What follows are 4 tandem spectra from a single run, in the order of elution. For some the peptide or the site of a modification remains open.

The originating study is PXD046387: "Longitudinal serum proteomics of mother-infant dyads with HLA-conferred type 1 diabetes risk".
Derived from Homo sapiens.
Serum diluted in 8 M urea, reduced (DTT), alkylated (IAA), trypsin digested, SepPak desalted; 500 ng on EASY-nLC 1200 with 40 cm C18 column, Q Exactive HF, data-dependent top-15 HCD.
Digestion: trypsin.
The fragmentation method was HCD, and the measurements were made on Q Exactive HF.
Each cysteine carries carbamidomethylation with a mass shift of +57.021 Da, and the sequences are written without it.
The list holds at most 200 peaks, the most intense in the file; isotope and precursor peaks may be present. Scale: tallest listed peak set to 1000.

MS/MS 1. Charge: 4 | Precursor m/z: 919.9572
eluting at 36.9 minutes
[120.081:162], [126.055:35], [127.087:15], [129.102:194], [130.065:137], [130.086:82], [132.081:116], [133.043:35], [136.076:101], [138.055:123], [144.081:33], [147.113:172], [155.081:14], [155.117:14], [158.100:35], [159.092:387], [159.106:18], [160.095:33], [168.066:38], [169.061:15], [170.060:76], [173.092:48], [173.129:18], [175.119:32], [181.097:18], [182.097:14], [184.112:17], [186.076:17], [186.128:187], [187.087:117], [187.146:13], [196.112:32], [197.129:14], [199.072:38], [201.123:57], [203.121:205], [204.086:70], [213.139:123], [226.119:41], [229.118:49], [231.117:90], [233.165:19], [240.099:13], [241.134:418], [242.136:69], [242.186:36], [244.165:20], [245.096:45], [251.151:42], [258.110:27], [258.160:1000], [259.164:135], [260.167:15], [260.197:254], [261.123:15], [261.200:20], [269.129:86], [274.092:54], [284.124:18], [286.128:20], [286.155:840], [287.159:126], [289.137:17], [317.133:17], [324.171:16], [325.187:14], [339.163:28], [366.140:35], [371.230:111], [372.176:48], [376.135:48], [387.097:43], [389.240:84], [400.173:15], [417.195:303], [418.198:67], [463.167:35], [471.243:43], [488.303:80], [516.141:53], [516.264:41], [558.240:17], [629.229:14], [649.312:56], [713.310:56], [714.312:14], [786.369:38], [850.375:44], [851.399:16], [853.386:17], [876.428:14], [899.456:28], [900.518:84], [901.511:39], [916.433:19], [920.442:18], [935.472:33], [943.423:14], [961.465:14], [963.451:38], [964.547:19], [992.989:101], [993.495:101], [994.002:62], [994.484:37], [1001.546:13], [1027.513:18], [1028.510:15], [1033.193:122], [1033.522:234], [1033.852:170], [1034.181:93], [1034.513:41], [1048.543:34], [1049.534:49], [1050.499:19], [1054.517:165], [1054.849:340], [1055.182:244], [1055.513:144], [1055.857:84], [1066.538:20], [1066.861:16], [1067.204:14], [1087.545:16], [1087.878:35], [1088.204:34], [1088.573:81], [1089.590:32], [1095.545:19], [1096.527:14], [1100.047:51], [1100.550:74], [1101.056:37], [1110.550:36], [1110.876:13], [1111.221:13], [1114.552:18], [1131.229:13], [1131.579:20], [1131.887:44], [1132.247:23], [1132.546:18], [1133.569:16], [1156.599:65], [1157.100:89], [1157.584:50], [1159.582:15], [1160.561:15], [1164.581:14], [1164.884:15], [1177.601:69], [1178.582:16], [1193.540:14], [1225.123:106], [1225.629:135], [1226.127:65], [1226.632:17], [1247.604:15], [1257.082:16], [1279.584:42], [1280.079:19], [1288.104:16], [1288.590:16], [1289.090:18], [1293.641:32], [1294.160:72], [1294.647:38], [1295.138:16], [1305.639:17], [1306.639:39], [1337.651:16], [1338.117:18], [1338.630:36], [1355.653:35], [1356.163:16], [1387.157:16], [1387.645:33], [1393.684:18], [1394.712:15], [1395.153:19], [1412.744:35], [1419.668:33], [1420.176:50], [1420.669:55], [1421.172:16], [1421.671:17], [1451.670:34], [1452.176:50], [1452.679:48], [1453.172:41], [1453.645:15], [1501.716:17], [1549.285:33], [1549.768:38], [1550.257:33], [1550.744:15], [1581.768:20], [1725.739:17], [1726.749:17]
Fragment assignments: 147.113 is y1 +K; 260.197 is y2 +L; 389.240 is y3 +E; 488.303 is y4 +V; 935.472 is y8; 1177.601 is y10 +EL; 1306.639 is y11 +E; 992.989 is y16 2+; 1049.534 is y17 2+ +I; 1100.047 is y18 2+ +T; 1156.599 is y19 2+ +L; 1225.123 is y20 2+ +H; 1293.641 is y21 2+ +H; 1393.684 is y23 2+ +SL; 1054.517 is y26 3+ +PM(ox)M; 1087.545 is y27 3+ +V; 1131.229 is y28 3+ +M; 286.155 is b2 +WV; 417.195 is b3 +M; 516.264 is b4 +V; 1050.499 is b17 2+; 129.102 is y1-H2O; 130.086 is y1-NH3; 242.186 is y2-H2O; 371.230 is y3-H2O; 1159.582 is y10-H2O; 1027.513 is b9-CH4SO; 258.160 is a2; 173.129 is internal SL-CO; 197.129 is internal VP; 201.123 is internal SL; 203.121 is internal VM-CO; 229.118 is internal VE; 231.117 is internal VM; 245.096 is internal PM(ox); 251.151 is internal LH; 261.123 is internal PY; 372.176 is internal EEL; 376.135 is internal PM(ox)M; 463.167 is internal PM(ox)MS; 713.310 is internal PM(ox)MSLH; 120.081 is imm(F); 133.043 is imm(C(cam)); 136.076 is imm(Y); 159.092 is imm(W); 160.095 is imm(W) M+1; 259.164 is a2 M+1; 260.167 is a2 M+2; 261.200 is y2 M+1; 287.159 is b2 M+1; 418.198 is b3 M+1; 714.312 is internal PM(ox)MSLH M+1; 993.495 is y16 2+ M+1; 994.002 is y16 2+ M+2; 1028.510 is b9-CH4SO M+1; 1054.849 is y26 3+ M+1; 1055.182 is y26 3+ M+2; 1055.513 is y26 3+ M+3; 1087.878 is y27 3+ M+1; 1088.204 is y27 3+ M+2; 1100.550 is y18 2+ M+1; 1101.056 is y18 2+ M+2; 1157.100 is y19 2+ M+1; 1225.629 is y20 2+ M+1; 1226.127 is y20 2+ M+2; 1226.632 is y20 2+ M+3
Best hit: WVMVPM(ox)MSLHHLTIPYFRDEELSCTVVELK 50% / WVMVPMM(ox)SLHHLTIPYFRDEELSCTVVELK 50%
Too few site-determining ions to place the modification firmly.
Taxon: Homo sapiens

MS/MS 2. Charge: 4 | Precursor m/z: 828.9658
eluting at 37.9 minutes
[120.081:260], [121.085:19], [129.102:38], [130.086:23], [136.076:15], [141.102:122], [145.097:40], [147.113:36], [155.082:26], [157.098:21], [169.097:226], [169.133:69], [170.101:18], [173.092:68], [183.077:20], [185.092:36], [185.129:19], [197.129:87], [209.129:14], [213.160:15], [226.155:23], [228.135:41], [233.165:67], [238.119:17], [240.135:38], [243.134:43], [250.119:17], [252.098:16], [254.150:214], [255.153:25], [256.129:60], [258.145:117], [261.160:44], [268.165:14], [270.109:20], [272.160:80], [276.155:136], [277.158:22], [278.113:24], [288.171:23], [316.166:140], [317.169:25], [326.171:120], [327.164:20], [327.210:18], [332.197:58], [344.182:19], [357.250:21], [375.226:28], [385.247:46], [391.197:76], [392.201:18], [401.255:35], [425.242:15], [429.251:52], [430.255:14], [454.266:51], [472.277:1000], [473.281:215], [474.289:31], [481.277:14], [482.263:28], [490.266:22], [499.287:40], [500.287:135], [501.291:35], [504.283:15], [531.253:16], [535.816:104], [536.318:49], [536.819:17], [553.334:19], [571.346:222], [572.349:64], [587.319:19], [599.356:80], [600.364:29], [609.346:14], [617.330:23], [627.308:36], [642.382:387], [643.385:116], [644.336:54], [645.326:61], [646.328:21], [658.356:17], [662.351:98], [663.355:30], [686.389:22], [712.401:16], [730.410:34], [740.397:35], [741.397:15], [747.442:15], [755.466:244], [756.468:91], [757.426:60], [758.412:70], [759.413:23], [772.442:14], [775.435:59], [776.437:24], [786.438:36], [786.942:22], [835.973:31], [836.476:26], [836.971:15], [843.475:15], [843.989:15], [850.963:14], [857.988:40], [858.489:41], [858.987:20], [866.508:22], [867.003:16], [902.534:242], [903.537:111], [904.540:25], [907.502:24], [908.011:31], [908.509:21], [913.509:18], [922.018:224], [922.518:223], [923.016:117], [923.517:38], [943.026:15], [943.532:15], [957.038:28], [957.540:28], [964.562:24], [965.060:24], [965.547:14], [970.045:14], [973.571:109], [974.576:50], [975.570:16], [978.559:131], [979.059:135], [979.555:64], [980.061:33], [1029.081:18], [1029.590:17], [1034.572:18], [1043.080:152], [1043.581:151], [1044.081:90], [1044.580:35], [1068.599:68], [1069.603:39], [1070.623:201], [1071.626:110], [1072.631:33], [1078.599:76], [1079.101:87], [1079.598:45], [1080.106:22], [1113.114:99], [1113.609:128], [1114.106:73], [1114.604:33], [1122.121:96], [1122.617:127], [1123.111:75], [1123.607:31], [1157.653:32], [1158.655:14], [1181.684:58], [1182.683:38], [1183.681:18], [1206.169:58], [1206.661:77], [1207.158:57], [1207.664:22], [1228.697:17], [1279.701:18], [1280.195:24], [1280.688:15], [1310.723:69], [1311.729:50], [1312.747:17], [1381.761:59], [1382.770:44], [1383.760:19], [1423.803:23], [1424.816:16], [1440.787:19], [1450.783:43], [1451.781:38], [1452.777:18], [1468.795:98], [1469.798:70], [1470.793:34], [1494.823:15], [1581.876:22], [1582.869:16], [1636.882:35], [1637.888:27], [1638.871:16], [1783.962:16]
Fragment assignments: 147.113 is y1 +K; 276.155 is y2 +E; 375.226 is y3 +V; 472.277 is y4 +P; 571.346 is y5 +V; 642.382 is y6 +A; 755.466 is y7 +L; 902.534 is y8 +F; 973.571 is y9 +A; 1070.623 is y10 +P; 535.816 is y10 2+; 1157.653 is y11 +S; 1228.697 is y12 +A; 173.092 is b2 +AT; 272.160 is b3 +V; 385.247 is b4 +L; 499.287 is b5 +N; 662.351 is b6 +Y; 775.435 is b7 +L; 857.988 is b15 2+; 922.018 is b16 2+ +Q; 978.559 is b17 2+ +L; 1043.080 is b18 2+ +E; 1078.599 is b19 2+ +A; 1122.121 is b20 2+ +S; 1206.169 is b22 2+ +PA; 1279.701 is b23 2+ +F; 129.102 is y1-H2O; 130.086 is y1-NH3; 258.145 is y2-H2O; 454.266 is y4-H2O; 553.334 is y5-H2O; 1068.599 is y20-NH3 2+; 155.082 is b2-H2O; 254.150 is b3-H2O; 481.277 is b5-H2O; 482.263 is b5-NH3; 644.336 is b6-H2O; 645.326 is b6-NH3; 757.426 is b7-H2O; 758.412 is b7-NH3; 913.509 is b16-NH3 2+; 970.045 is b17-NH3 2+; 1034.572 is b18-NH3 2+; 1113.114 is b20-H2O 2+; 145.097 is a2; 357.250 is a4; 747.442 is a7; 141.102 is internal PA-CO; 157.098 is internal SP-CO; 169.097 is internal PA; 169.133 is internal VP-CO; 185.092 is internal SP; 185.129 is internal LA; 197.129 is internal VP; 213.160 is internal VL; 226.155 is internal PK; 228.135 is internal LN; 233.165 is internal FL-CO; 238.119 is internal ASP-H2O; 243.134 is internal LE; 250.119 is internal NY-CO; 256.129 is internal ASP; 261.160 is internal FL; 268.165 is internal AVP; 278.113 is internal NY; 316.166 is internal PAF; 326.171 is internal PVE; 327.164 is internal ASPA; 332.197 is internal AFL; 391.197 is internal LNY; 425.242 is internal VPVE; 429.251 is internal PAFL; 490.266 is internal VLNY; 500.287 is internal PAFLA; 504.283 is internal LNYL; 599.356 is internal PAFLAV; 120.081 is imm(F); 136.076 is imm(Y); 121.085 is imm(F) M+1; 170.101 is internal PA M+1; 255.153 is b3-H2O M+1; 277.158 is y2 M+1; 317.169 is internal PAF M+1; 392.201 is internal LNY M+1; 430.255 is internal PAFL M+1; 473.281 is y4 M+1; 474.289 is y4 M+2; 501.291 is internal PAFLA M+1; 536.318 is y10 2+ M+1; 536.819 is y10 2+ M+2; 572.349 is y5 M+1; 600.364 is internal PAFLAV M+1; 643.385 is y6 M+1; 646.328 is b6-NH3 M+1; 663.355 is b6 M+1; 756.468 is y7 M+1; 759.413 is b7-NH3 M+1; 776.437 is b7 M+1; 858.489 is b15 2+ M+1; 858.987 is b15 2+ M+2; 903.537 is y8 M+1; 904.540 is y8 M+2; 922.518 is b16 2+ M+1; 923.016 is b16 2+ M+2; 923.517 is b16 2+ M+3; 974.576 is y9 M+1; 975.570 is y9 M+2; 979.059 is b17 2+ M+1; 979.555 is b17 2+ M+2; 980.061 is b17 2+ M+3; 1043.581 is b18 2+ M+1; 1044.081 is b18 2+ M+2; 1044.580 is b18 2+ M+3; 1071.626 is y10 M+1; 1072.631 is y10 M+2; 1079.101 is b19 2+ M+1; 1079.598 is b19 2+ M+2; 1080.106 is b19 2+ M+3; 1113.609 is b20-H2O 2+ M+1; 1114.106 is b20-H2O 2+ M+2; 1114.604 is b20-H2O 2+ M+3; 1122.617 is b20 2+ M+1; 1123.111 is b20 2+ M+2; 1123.607 is b20 2+ M+3; 1158.655 is y11 M+1; 1206.661 is b22 2+ M+1; 1207.158 is b22 2+ M+2; 1207.664 is b22 2+ M+3; 1280.195 is b23 2+ M+1; 1280.688 is b23 2+ M+2
Best hit: ATVLNYLPKCIRVSVQLEASPAFLAVPVEK 99%
Elemental formula: C152H250N38O42S; Monoisotopic mass: 3311.8316 Da; Mass error: +0.8 ppm; Matched intensity: 84%; Taxon: Homo sapiens

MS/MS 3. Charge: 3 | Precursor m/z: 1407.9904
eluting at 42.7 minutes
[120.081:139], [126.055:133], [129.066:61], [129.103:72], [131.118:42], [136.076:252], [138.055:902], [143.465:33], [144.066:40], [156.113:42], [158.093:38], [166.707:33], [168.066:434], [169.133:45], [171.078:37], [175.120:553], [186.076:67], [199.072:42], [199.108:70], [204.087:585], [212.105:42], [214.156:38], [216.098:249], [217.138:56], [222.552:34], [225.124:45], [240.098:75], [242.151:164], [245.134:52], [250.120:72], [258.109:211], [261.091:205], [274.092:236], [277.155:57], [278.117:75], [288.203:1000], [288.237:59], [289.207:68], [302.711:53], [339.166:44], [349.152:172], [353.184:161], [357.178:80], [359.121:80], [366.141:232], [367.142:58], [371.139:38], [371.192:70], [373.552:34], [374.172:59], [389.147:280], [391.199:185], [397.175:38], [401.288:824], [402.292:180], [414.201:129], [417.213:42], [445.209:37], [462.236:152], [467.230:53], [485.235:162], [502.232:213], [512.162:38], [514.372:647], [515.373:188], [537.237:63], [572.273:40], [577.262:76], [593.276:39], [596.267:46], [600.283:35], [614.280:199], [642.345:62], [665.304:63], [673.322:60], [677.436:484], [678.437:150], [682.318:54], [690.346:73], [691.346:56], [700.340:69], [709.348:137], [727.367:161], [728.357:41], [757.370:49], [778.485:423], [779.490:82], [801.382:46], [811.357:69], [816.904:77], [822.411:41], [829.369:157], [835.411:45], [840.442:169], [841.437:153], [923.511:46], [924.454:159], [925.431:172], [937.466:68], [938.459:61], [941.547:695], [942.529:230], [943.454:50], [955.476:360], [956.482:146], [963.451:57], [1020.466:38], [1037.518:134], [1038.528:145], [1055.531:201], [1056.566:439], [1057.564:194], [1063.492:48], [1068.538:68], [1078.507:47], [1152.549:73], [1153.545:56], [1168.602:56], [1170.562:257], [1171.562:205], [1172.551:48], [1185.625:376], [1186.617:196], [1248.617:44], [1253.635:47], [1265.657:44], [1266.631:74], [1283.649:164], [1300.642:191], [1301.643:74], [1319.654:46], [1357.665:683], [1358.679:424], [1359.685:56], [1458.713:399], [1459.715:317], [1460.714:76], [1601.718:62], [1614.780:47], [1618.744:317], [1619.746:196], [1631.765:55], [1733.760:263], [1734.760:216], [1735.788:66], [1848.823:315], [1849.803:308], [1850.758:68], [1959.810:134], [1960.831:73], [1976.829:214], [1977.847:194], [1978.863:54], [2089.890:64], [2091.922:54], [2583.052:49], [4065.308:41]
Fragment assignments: 175.120 is y1 +R; 288.203 is y2 +L; 401.288 is y3 +I; 514.372 is y4 +L; 677.436 is y5 +Y; 778.485 is y6 +T; 941.547 is y7 +Y; 1056.566 is y8 +D; 1185.625 is y9 +E; 1300.642 is y10 +D; 1357.665 is y11 +G; 1458.713 is y12 +T; 1618.744 is y13 +C; 1733.760 is y14 +D; 216.098 is b2 +TN; 414.201 is b4 +PT; 572.273 is b6 +GT; 829.369 is b8 +QE; 1055.531 is b10 +LL; 1170.562 is b11 +D; 1283.649 is b12 +I; 158.093 is y1-NH3; 1168.602 is y9-NH3; 1601.718 is y13-NH3; 1959.810 is y16-NH3; 199.072 is b2-NH3; 397.175 is b4-NH3; 682.318 is b7-H2O; 811.357 is b8-H2O; 925.431 is b9-NH3; 1037.518 is b10-H2O; 1152.549 is b11-H2O; 1266.631 is b12-NH3; 1614.780 is b15-NH3; 199.108 is internal PT; 212.105 is internal NP; 214.156 is internal QI-CO; 217.138 is internal LM-CO; 240.098 is internal QE-H2O; 242.151 is internal QI; 245.134 is internal LM; 258.109 is internal QE; 261.091 is internal ME; 277.155 is internal YL; 349.152 is internal ANY; 353.184 is internal QEL-H2O; 357.178 is internal IQD; 359.121 is internal QDD; 371.139 is internal MEQ-H2O; 371.192 is internal QEL; 374.172 is internal LME; 389.147 is internal MEQ; 391.199 is internal NYL; 462.236 is internal IANY; 485.235 is internal QIQD; 502.232 is internal LMEQ; 537.237 is internal YLME; 614.280 is internal PTGTQE; 136.076 is imm(Y); 289.207 is y2 M+1; 402.292 is y3 M+1; 515.373 is y4 M+1; 678.437 is y5 M+1; 779.490 is y6 M+1; 1038.528 is b10-H2O M+1; 1057.564 is y8 M+1; 1153.545 is b11-H2O M+1; 1171.562 is b11 M+1; 1301.643 is y10 M+1; 1358.679 is y11 M+1; 1359.685 is y11 M+2; 1459.715 is y12 M+1; 1460.714 is y12 M+2; 1619.746 is y13 M+1; 1734.760 is y14 M+1
Best hit: TNPTGTQELLDIANYLMEQIQDDCTGDEDYTYLILR 99%
Elemental formula: C181H281N45O67S2; Monoisotopic mass: 4220.9406 Da; Mass error: +2.1 ppm; Matched intensity: 64%; Taxon: Homo sapiens

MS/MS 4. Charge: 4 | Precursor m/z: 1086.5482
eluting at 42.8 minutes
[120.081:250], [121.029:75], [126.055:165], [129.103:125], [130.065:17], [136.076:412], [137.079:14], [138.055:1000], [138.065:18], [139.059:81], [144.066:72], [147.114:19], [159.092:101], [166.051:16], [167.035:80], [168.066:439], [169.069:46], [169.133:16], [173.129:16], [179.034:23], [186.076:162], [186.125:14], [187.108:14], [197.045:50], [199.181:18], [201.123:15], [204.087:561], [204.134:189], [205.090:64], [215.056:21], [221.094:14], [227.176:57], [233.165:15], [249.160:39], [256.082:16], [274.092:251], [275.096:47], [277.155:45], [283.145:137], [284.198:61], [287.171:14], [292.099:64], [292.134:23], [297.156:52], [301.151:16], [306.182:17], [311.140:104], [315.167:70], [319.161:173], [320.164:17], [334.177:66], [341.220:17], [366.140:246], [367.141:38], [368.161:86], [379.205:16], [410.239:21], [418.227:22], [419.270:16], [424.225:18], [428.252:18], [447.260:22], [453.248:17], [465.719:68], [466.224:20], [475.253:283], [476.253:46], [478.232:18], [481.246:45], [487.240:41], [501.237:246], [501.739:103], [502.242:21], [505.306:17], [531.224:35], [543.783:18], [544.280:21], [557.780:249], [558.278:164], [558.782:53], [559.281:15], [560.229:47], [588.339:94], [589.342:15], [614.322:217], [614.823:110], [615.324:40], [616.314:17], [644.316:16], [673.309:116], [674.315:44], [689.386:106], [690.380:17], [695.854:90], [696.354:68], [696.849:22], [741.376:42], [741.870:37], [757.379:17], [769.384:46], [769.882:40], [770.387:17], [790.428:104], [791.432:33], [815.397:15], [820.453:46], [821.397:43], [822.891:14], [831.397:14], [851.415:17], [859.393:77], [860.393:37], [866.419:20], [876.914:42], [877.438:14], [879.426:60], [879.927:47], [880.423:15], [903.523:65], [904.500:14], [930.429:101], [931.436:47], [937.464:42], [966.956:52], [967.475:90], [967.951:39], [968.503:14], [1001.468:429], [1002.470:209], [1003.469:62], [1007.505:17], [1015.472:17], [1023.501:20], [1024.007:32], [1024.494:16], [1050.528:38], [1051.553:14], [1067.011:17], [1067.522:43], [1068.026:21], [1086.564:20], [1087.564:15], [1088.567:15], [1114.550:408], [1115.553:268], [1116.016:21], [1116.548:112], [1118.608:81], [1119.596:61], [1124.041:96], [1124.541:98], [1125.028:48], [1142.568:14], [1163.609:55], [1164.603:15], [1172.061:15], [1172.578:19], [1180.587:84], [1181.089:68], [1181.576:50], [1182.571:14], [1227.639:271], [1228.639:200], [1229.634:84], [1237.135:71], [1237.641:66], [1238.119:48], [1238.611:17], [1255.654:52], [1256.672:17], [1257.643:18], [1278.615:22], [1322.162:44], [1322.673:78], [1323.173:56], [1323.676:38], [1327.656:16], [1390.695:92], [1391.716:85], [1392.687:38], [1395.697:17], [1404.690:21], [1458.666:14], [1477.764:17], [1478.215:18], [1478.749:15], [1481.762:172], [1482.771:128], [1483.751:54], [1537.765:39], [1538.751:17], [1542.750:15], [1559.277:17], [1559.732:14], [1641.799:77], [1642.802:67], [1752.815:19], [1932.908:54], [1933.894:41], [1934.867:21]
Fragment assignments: 147.114 is y1 +K; 204.134 is y2 +G; 319.161 is y3 +D; 418.227 is y4 +V; 475.253 is y5 +G; 588.339 is y6 +L; 689.386 is y7 +T; 790.428 is y8 +T; 903.523 is y9 +L; 1118.608 is y11 +SQ; 1255.654 is y12 +H; 1481.762 is y14 +PE; 741.376 is y14 2+; 1641.799 is y15 +C; 821.397 is y15 2+; 1932.908 is y17 +YQ; 966.956 is y17 2+; 1023.501 is y18 2+ +I; 1067.011 is y19 2+ +S; 1124.041 is y20 2+ +N; 1180.587 is y21 2+ +L; 1237.135 is y22 2+ +I; 1322.162 is y24 2+ +GI; 560.229 is b4; 673.309 is b5 +I; 859.393 is b6 +W; 930.429 is b7 +A; 465.719 is b7 2+; 1001.468 is b8 +A; 501.237 is b8 2+; 1114.550 is b9 +L; 557.780 is b9 2+; 1227.639 is b10 +L; 614.322 is b10 2+; 1390.695 is b11 +Y; 695.854 is b11 2+; 1537.765 is b12 +F; 769.384 is b12 2+; 879.426 is b14 2+ +YG; 129.103 is y1-H2O; 186.125 is y2-H2O; 187.108 is y2-NH3; 301.151 is y3-H2O; 1752.815 is y16-NH3; 876.914 is y16-NH3 2+; 1172.061 is y21-NH3 2+; 937.464 is b8-CH4SO; 831.397 is a6; 173.129 is internal SI-CO; 199.181 is internal LL-CO; 201.123 is internal SI; 221.094 is internal YG; 227.176 is internal LL; 249.160 is internal LY-CO; 277.155 is internal LY; 283.145 is internal YF-CO; 284.198 is internal GII; 297.156 is internal LNS-H2O; 311.140 is internal YF; 315.167 is internal LNS; 334.177 is internal YGI; 341.220 is internal ILN; 368.161 is internal FYG; 424.225 is internal LYF; 428.252 is internal ILNS; 447.260 is internal YGII; 478.232 is internal NSIY; 481.246 is internal FYGI; 531.224 is internal YFYG; 120.081 is imm(F); 136.076 is imm(Y); 159.092 is imm(W); 137.079 is imm(Y) M+1; 320.164 is y3 M+1; 466.224 is b7 2+ M+1; 476.253 is y5 M+1; 501.739 is b8 2+ M+1; 502.242 is b8 2+ M+2; 558.278 is b9 2+ M+1; 558.782 is b9 2+ M+2; 559.281 is b9 2+ M+3; 589.342 is y6 M+1; 614.823 is b10 2+ M+1; 615.324 is b10 2+ M+2; 674.315 is b5 M+1; 696.354 is b11 2+ M+1; 696.849 is b11 2+ M+2; 769.882 is b12 2+ M+1; 770.387 is b12 2+ M+2; 791.432 is y8 M+1; 860.393 is b6 M+1; 879.927 is b14 2+ M+1; 880.423 is b14 2+ M+2; 931.436 is b7 M+1; 1002.470 is b8 M+1; 1003.469 is b8 M+2; 1024.007 is y18 2+ M+1; 1067.522 is y19 2+ M+1; 1068.026 is y19 2+ M+2; 1115.553 is b9 M+1; 1116.548 is b9 M+2; 1124.541 is y20 2+ M+1; 1181.089 is y21 2+ M+1; 1228.639 is b10 M+1; 1229.634 is b10 M+2; 1237.641 is y22 2+ M+1; 1322.673 is y24 2+ M+1; 1323.173 is y24 2+ M+2; 1323.676 is y24 2+ M+3; 1482.771 is y14 M+1; 1642.802 is y15 M+1
Best hit: M(ox)FHQIWAALLYFYGIILNSIYQCPEHSQLTTLGVDGK 99%
Elemental formula: C202H300N48O55S2; Monoisotopic mass: 4342.1595 Da; Mass error: +1.0 ppm; Matched intensity: 64%; Taxon: Homo sapiens